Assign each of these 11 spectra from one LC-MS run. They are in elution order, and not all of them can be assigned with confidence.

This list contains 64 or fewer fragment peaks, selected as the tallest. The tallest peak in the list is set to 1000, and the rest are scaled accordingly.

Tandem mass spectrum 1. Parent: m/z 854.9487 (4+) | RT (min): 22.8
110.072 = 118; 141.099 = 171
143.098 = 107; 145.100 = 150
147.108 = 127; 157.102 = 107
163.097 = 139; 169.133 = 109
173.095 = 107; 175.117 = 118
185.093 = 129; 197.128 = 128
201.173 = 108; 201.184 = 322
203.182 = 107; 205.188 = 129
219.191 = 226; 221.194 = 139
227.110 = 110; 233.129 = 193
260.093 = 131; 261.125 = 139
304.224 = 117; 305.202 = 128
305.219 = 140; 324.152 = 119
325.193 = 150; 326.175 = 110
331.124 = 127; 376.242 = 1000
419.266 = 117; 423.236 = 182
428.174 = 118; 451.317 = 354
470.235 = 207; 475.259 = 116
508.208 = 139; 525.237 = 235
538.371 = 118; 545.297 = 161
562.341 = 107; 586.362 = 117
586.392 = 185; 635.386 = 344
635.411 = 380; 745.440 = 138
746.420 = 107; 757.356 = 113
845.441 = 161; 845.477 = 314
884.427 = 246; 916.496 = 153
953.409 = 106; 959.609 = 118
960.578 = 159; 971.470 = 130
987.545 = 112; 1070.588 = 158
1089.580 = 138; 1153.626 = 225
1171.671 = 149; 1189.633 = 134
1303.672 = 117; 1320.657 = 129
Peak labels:
y3: 635.411
y1: 451.317
b6: 845.477
b3: 586.392
b9-H2O: 1070.588
b7: 916.496
y4-H2O: 745.440
b10: 1189.633
b8: 987.545
y4-NH3: 746.420
Top hit: [iTRAQ8plex]-APISGDAATTM[Oxidation]PPESN[Ammonia-loss]PYVSPAPVQPSK[iTRAQ8plex]
Est. probability: 0.20
Close rivals: [iTRAQ8plex]-APISGDAATTM[Oxidation]PPESNPYVSPAPVQ[Ammonia-loss]PSK[iTRAQ8plex] (prob. 0.15); anything else (prob. 0.65)
The fragments leave the site open.

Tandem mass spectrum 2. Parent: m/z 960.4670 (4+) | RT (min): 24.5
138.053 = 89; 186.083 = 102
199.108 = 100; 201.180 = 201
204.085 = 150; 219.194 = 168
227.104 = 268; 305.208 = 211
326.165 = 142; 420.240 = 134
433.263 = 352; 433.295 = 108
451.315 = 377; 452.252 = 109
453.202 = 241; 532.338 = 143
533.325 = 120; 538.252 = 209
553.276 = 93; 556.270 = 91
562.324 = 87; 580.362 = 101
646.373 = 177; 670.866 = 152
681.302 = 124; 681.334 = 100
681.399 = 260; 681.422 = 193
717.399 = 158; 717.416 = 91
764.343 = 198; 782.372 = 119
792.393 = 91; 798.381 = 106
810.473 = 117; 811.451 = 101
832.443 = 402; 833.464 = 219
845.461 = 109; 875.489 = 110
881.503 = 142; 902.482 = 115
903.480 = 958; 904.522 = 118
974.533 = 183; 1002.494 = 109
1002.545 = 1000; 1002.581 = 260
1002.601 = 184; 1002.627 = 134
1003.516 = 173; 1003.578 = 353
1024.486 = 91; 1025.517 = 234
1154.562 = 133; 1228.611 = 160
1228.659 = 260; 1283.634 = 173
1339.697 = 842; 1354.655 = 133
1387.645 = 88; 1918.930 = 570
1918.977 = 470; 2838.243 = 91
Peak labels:
b7: 1002.545
b6: 903.480
b5: 832.443
y1: 451.315
b1: 433.263
y3: 681.399
b9: 1228.659
y7: 1025.517
b3: 646.373
y9: 1283.634
b2: 532.338
y5: 881.503
y10: 1354.655
y8: 1154.562
int. PEPEVE: 681.302
a6: 875.489
y2: 580.362
b4: 717.416
Top hit: [iTRAQ8plex]-QVNADAVPEPEVETLEETNNAEEGSAETEK[iTRAQ8plex] with an M+1 precursor
Est. probability: 0.60
Close rivals: [iTRAQ8plex]-QVNADAVPEPEVETLEETN[Deamidated]NAEEGSAETEK[iTRAQ8plex] (prob. 0.10); [iTRAQ8plex]-QVNADAVPEPEVETLEETNN[Deamidated]AEEGSAETEK[iTRAQ8plex] (prob. 0.10); anything else (prob. 0.20)

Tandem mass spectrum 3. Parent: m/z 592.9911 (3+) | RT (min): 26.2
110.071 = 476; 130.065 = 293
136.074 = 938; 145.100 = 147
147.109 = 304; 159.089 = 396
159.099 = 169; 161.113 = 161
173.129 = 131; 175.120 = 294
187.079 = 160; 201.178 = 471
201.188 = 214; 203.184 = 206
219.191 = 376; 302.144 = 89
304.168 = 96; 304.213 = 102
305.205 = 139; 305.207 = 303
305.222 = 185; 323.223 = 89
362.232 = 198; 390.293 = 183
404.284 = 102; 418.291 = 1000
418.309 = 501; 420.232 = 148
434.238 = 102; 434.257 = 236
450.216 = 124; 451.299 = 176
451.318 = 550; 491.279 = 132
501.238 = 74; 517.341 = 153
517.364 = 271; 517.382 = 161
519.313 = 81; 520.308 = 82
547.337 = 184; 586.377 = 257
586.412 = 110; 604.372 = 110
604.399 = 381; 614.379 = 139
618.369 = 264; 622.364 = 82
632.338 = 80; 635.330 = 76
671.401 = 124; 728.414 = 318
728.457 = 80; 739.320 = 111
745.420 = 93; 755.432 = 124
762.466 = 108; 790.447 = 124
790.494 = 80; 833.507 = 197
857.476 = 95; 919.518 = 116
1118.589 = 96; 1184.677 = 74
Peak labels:
b1: 418.291
imm Y: 136.074
y1: 451.318
imm W: 159.089
b3: 604.399
y4: 728.414
b2: 517.364
y5-H2O++: 420.232
y2: 614.379
y3: 671.401
b5: 919.518
y5: 857.476
Top hit: [iTRAQ8plex]-LVSWEEGGYK[iTRAQ8plex] with an M+1 precursor
Est. probability: 0.90
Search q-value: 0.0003
Order not shown by the fragments: W4-E5

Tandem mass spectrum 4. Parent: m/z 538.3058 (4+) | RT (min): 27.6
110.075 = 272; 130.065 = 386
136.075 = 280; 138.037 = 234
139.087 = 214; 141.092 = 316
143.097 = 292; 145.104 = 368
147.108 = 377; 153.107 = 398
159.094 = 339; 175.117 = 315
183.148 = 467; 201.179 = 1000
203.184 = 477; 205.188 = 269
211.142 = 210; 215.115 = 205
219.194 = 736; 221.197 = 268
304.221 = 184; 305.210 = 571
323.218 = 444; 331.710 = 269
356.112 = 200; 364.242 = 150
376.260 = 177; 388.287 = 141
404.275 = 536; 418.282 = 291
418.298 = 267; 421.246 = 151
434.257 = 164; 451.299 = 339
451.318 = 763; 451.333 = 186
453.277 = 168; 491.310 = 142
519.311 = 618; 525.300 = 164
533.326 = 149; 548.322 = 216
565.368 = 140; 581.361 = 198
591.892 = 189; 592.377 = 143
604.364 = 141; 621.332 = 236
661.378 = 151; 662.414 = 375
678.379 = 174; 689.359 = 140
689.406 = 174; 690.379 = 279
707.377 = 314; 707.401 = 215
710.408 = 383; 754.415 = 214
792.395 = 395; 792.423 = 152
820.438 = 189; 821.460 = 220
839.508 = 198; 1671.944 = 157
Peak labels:
y1: 451.318
whole tag: 305.210
b4: 792.395
y3: 662.414
imm W: 159.094
y3++: 331.710
y2: 565.368
Top hit: DK[iTRAQ8plex]EDILQWGVPNK[iTRAQ8plex]
Est. probability: 0.70
Close rivals: anything else (prob. 0.30)

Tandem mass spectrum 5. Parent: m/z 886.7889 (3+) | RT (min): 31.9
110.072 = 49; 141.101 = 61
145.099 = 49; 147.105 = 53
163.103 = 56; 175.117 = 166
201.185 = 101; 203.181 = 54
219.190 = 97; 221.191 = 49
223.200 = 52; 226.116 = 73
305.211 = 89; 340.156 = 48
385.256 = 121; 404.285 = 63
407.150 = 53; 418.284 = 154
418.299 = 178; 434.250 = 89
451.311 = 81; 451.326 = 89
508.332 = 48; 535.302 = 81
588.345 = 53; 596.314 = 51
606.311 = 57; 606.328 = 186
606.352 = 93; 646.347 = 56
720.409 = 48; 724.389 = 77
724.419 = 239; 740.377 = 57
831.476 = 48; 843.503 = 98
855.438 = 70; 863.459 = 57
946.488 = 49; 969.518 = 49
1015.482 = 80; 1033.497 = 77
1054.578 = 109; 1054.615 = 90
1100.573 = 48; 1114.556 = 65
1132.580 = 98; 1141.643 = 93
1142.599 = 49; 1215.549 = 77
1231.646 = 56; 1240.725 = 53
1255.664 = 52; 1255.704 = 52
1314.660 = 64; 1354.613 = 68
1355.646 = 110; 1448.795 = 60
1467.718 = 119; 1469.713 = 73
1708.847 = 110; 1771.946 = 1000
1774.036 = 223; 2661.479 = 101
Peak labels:
y6: 724.419
y1: 175.117
y3: 385.256
b8: 1132.580
whole tag: 305.211
b1: 434.250
b2: 535.302
b7-H2O: 1015.482
b7: 1033.497
y10: 1215.549
y7: 855.438
b8-H2O: 1114.556
b9: 1231.646
b6: 946.488
Top hit: [iTRAQ8plex]-ETAPQN[Deamidated]SVVIVDMNMPNQPLR
Est. probability: 0.80
Close rivals: [iTRAQ8plex]-ETAPQ[Deamidated]NSVVIVDMNMPNQPLR (prob. 0.20)
The fragments leave the site open.

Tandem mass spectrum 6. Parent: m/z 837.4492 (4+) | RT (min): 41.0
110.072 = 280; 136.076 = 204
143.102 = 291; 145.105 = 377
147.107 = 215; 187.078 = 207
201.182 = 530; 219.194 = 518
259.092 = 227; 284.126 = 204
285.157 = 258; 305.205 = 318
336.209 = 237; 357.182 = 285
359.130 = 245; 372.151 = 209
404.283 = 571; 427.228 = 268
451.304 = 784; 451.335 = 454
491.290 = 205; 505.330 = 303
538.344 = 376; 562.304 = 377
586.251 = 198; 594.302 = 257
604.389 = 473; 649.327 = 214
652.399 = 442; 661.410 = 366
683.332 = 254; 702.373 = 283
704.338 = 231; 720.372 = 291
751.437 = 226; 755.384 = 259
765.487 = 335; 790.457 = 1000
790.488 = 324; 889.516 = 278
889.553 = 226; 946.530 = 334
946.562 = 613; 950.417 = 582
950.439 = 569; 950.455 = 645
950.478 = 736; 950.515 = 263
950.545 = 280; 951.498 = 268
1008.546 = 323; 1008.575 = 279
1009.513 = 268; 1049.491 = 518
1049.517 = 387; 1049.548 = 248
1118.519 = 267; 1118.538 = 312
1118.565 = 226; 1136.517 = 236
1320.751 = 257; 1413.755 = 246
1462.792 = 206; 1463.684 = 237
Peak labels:
b5: 790.457
b7: 946.562
b1: 404.283
b3: 604.389
b4: 661.410
b2: 505.330
imm H: 110.072
b6: 889.516
y5++: 427.228
y6: 950.515
Top hit: [iTRAQ8plex]-VTVGEVGMANEDITQVVHVIPSDAEK[iTRAQ8plex] with an M+1 precursor
Est. probability: 0.75
Close rivals: [iTRAQ8plex]-VTVGEVGMAN[Deamidated]EDITQVVHVIPSDAEK[iTRAQ8plex] (prob. 0.10); anything else (prob. 0.15)
A deamidated peptide is hard to tell from a heavier isotope of the unmodified one.

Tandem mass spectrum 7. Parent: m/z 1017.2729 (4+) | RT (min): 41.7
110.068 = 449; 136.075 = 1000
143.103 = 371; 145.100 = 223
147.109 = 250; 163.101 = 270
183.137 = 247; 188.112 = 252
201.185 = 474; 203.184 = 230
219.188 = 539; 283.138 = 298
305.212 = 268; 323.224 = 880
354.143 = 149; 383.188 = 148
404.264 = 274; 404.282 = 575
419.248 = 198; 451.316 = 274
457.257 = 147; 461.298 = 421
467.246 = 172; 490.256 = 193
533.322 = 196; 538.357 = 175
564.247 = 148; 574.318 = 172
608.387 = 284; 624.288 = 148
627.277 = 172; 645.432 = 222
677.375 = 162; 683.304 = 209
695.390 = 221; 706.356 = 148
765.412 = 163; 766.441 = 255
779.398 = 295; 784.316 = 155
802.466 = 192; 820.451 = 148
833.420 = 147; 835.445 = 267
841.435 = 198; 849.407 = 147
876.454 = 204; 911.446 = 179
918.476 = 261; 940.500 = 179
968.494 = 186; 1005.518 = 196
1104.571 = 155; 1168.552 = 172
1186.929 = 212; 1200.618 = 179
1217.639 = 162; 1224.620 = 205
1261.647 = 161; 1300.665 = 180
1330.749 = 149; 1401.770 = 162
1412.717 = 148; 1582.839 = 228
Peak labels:
imm Y: 136.075
b1: 404.282
imm H: 110.068
b2: 461.298
y1: 451.316
whole tag: 305.212
b6-H2O: 835.445
b5: 766.441
b4: 695.390
y18++: 1224.620
b7: 940.500
b4-H2O: 677.375
Top hit: [iTRAQ8plex]-VGFSASSGNQYQSHSVLSWSFYSGLYYIGHK[iTRAQ8plex] with an M+1 precursor
Est. probability: 0.35
Close rivals: anything else (prob. 0.65)

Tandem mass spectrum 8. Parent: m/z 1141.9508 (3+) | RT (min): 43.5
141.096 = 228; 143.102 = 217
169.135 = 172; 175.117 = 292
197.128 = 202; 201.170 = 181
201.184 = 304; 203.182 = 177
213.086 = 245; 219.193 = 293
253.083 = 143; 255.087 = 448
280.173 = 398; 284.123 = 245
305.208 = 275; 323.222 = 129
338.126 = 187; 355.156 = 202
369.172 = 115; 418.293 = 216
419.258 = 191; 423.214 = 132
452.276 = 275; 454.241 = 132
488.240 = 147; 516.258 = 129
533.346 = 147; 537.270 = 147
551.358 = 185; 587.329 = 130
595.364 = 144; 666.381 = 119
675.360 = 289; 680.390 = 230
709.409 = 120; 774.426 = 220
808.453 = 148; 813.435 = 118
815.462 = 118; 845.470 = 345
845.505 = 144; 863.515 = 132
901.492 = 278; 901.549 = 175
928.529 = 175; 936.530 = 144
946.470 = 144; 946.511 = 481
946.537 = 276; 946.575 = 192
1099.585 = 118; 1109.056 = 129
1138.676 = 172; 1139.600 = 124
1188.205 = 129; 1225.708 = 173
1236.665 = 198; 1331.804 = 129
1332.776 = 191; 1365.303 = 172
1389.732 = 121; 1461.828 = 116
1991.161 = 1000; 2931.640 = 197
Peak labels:
y1: 175.117
b1: 419.258
y7-H2O: 808.453
y16++: 813.435
Top hit: [iTRAQ8plex]-NAIAVAAATAAAADAAVAAAN[Deamidated]AAMAVVRLTSHGR
Est. probability: 0.30
Close rivals: [iTRAQ8plex]-FPILGNMAREVLAIPVSTVASESAFSTRR (prob. 0.10); [iTRAQ8plex]-N[Deamidated]AIAVAAATAAAADAAVAAANAAMAVVRLTSHGR (prob. 0.05); anything else (prob. 0.55)

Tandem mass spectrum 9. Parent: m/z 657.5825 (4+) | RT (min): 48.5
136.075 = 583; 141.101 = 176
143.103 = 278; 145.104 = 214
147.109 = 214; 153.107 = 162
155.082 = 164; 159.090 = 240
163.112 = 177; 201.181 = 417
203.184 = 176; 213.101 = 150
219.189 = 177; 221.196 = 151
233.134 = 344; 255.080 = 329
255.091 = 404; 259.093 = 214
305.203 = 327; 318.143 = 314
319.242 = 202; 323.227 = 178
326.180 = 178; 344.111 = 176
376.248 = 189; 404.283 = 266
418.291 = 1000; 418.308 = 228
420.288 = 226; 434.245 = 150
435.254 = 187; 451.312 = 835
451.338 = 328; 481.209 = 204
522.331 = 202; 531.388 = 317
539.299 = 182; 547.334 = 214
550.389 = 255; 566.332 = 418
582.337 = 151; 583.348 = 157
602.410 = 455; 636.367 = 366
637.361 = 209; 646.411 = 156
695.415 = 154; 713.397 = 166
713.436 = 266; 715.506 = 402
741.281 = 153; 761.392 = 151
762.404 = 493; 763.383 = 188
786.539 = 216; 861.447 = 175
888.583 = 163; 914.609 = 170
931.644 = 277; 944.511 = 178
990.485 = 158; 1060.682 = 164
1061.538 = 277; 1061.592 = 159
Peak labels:
b1: 418.291
y1: 451.312
imm Y: 136.075
b4: 762.404
y2: 566.332
int. PYG: 318.143
b7: 1061.538
b5: 861.447
y3: 713.397
b6: 990.485
y3-H2O: 695.415
int. PYGYME: 741.281
Top hit: [iTRAQ8plex]-INDN[Deamidated]VEAPYGYMELFDK[iTRAQ8plex]
Est. probability: 0.40
Close rivals: [iTRAQ8plex]-IN[Deamidated]DNVEAPYGYMELFDK[iTRAQ8plex] (prob. 0.20); anything else (prob. 0.40)
The fragments leave the site open.

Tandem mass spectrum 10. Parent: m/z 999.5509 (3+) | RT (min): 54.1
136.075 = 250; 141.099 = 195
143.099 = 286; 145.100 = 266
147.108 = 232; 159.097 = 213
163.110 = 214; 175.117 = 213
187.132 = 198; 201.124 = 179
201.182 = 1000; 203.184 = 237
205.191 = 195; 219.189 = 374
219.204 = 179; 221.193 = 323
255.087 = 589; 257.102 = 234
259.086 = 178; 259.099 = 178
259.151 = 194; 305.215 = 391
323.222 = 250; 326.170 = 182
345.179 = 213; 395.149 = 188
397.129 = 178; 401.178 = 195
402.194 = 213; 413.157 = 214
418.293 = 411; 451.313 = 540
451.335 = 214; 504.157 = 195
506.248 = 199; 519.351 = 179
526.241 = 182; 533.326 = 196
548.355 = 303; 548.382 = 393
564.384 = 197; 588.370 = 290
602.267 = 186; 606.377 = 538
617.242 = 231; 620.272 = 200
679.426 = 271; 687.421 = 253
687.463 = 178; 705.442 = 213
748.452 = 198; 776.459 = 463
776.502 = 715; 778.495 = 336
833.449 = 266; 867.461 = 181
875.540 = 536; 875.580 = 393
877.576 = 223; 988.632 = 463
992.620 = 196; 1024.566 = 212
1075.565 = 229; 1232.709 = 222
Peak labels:
y1: 451.313
b3: 606.377
b6: 875.540
b7: 988.632
y4: 778.495
b3-H2O: 588.370
y3: 679.426
b4-H2O: 687.421
y5: 877.576
b9: 1232.709
b4: 705.442
b2: 519.351
Top hit: [iTRAQ8plex]-TLSVAVIN[Deamidated]ESGDIN[Deamidated]TIADVVDLK[iTRAQ8plex]
Est. probability: 0.70
Close rivals: [iTRAQ8plex]-TLSVAVIN[Deamidated]ESGDINTIADVVDLK[iTRAQ8plex] with an M+1 precursor (prob. 0.10); anything else (prob. 0.20)
A deamidated peptide is hard to tell from a heavier isotope of the unmodified one.

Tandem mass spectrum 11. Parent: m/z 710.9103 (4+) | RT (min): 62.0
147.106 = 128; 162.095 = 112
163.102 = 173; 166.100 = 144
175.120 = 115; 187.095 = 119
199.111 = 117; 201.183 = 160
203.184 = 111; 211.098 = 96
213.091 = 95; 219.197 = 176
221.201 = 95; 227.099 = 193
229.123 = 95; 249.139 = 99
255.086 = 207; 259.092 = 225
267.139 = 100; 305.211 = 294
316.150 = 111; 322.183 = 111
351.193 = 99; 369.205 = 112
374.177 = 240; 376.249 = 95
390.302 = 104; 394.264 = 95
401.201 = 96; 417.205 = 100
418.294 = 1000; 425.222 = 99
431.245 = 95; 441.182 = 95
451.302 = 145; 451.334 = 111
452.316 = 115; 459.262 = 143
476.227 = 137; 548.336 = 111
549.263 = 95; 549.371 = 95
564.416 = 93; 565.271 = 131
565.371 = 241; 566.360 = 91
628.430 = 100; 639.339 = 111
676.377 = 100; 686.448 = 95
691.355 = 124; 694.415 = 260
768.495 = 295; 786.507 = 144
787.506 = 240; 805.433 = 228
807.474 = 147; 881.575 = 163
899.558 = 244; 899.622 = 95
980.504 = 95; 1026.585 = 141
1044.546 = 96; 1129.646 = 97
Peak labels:
b1: 418.294
b5-H2O: 768.495
whole tag: 305.211
y3: 694.415
y2: 565.371
int. MLE: 374.177
b5 iso1: 787.506
b6-H2O: 881.575
y4: 807.474
b5: 786.507
y2-NH3: 548.336
int. LDS: 316.150
a1: 390.302
b3: 628.430
Top hit: [iTRAQ8plex]-LPLGTILLDSPEFLSMLENK[iTRAQ8plex] with an M+2 precursor
Est. probability: 0.90
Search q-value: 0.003
Order not shown by the fragments: P2-L3, G4-T5, I6-M16, N19-K20

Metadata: The sample analysed here came from Arachis hypogaea. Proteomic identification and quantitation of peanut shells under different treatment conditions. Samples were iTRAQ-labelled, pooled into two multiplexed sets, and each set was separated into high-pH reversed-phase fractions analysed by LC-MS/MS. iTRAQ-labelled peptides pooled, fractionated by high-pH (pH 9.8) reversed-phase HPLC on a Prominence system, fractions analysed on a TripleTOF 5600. Conditions of this sample: run type: fraction series; material: shell; extract: high-pH reversed-phase peptide fraction; itraq channels: mixed treatment conditions. The protease here was trypsin. The spectra were recorded on TripleTOF 5600.